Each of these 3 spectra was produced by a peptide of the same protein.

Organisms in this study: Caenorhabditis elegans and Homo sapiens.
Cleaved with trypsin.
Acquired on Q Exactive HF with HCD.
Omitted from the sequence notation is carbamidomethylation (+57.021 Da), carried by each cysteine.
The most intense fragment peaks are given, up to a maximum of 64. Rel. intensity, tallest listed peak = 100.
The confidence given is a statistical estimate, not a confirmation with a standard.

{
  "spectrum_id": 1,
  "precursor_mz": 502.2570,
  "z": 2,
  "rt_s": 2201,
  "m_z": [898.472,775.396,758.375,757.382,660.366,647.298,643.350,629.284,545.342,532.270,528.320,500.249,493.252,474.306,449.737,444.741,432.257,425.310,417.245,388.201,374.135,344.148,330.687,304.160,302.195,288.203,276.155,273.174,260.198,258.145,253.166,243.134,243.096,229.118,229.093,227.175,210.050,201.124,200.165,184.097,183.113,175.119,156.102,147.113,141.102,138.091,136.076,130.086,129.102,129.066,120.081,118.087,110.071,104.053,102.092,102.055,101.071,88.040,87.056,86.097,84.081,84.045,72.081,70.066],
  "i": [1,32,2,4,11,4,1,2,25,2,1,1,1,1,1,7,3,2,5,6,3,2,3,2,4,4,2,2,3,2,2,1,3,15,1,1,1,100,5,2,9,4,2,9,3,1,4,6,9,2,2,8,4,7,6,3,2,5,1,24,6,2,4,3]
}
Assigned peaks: y1 (147.113) | y2 (276.155) | y3 (432.257) | y4 (545.342) | y4^2 (273.174) | y5 (660.366) | y5^2 (330.687) | y6 (775.396) | y6^2 (388.201) | y7^2 (444.741) | b2 (229.118) | b3 (344.148) | y1-H2O (129.102) | y1-NH3 (130.086) | y2-H2O (258.145) | y6-H2O (757.382) | y6-NH3 (758.375) | a1 (88.040) | a2 (201.124) | precursor-H2O^2 (493.252) | int DDLR (500.249) | imm E-H2O (84.045) | imm K-NH3 (84.081) | imm L/I (86.097) | imm E (102.055)
Candidate: DLDDLREK 0.99

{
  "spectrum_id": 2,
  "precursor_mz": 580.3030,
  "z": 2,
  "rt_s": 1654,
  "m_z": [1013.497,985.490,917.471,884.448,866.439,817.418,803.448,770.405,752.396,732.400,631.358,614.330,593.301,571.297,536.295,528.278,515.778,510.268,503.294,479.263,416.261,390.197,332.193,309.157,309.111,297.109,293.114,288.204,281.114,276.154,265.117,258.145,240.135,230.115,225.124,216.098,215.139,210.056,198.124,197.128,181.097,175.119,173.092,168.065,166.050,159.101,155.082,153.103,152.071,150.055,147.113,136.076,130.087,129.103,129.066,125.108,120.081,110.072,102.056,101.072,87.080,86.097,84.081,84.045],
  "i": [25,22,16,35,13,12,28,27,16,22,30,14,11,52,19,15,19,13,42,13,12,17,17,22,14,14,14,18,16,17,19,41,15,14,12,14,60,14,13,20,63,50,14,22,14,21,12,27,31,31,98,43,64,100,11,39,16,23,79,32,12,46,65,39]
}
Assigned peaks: y1 (147.113) | y2 (276.154) | y3 (390.197) | y7 (917.471) | y8^2 (515.778) | b4 (528.278) | b6 (770.405) | b7 (884.448) | b8 (1013.497) | y1-H2O (129.103) | y1-NH3 (130.087) | y2-H2O (258.145) | b2-H2O (225.124) | b4-H2O (510.268) | b6-H2O (752.396) | b7-H2O (866.439) | a1 (102.056) | a2 (215.139) | a8 (985.490) | precursor-H2O^2 (571.297) | imm E-H2O (84.045) | imm K-NH3 (84.081) | imm L/I (86.097)
Candidate: ELERLENEK 0.99

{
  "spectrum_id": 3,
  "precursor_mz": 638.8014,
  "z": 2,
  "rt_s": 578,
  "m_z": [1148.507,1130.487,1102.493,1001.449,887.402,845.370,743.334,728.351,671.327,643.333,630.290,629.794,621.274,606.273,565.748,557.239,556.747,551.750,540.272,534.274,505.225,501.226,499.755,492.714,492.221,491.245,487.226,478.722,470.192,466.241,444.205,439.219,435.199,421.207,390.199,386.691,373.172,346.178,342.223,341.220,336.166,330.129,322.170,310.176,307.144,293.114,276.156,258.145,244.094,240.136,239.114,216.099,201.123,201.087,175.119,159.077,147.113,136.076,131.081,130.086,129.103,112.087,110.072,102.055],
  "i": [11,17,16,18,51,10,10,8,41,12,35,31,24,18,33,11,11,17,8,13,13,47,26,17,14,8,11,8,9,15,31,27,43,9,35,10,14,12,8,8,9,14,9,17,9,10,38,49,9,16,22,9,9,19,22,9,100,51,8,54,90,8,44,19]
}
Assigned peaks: y1 (147.113) | y2 (276.156) | y3 (390.199) | y4 (505.225) | y5 (606.273) | y6 (743.334) | y8^2 (499.755) | b3 (435.199) | b5 (671.327) | b5^2 (336.166) | b6^2 (386.691) | b7 (887.402) | b7^2 (444.205) | b8 (1001.449) | b8^2 (501.226) | b9 (1130.487) | b9^2 (565.748) | y1-H2O (129.103) | y1-NH3 (130.086) | y2-H2O (258.145) | y3-NH3 (373.172) | y8-NH3^2 (491.245) | b8-H2O^2 (492.221) | b8-NH3^2 (492.714) | b9-H2O^2 (556.747) | b9-NH3^2 (557.239) | a5 (643.333) | a9 (1102.493) | precursor-H2O^2 (629.794) | precursor-NH3^2 (630.290) | int NE-CO (216.099) | int HT (239.114) | int NE (244.094) | imm E (102.055) | imm H (110.072) | imm R-NH3 (112.087) | imm Y (136.076)
Candidate: YDRVHTDNEK 0.99

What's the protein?
Rootletin-like coiled-coil domain-containing protein (lfi-1, A0A5E4LWV7, Caenorhabditis elegans).